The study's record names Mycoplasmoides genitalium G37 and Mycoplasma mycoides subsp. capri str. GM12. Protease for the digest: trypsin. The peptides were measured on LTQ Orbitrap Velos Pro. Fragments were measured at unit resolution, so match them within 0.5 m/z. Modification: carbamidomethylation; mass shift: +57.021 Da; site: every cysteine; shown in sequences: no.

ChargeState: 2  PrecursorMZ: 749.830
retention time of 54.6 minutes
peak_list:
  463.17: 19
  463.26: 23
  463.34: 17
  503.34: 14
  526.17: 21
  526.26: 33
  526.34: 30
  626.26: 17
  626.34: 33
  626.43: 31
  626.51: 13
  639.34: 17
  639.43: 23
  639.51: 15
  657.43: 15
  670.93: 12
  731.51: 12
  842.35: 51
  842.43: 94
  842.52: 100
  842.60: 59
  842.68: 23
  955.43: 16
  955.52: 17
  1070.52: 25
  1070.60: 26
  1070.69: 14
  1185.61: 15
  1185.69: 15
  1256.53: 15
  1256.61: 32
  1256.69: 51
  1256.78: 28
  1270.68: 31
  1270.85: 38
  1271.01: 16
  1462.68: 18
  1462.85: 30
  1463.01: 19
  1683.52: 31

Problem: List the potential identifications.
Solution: EIADDITDYSNDK [near certain]

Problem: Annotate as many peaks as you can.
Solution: 463.26 = y(4) | 626.34 = y(5) +Y | 842.52 = y(7) +TD | 955.52 = y(8) +I | 1070.60 = y(9) +D | 1185.61 = y(10) +D | 1256.69 = y(11) +A | 657.43 = b(6) | 526.26 = b(5)-H2O | 639.43 = b(6)-H2O

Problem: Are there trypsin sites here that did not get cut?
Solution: No missed cleavages.

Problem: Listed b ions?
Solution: b6.

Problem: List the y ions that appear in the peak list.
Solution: y4, y5, y7, y8, y9, y10 and y11.

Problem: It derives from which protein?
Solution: HAD hydrolase, IIB family protein (TS59_0073, A0AAE2JT41, Mycoplasma mycoides), residues 253 to 265.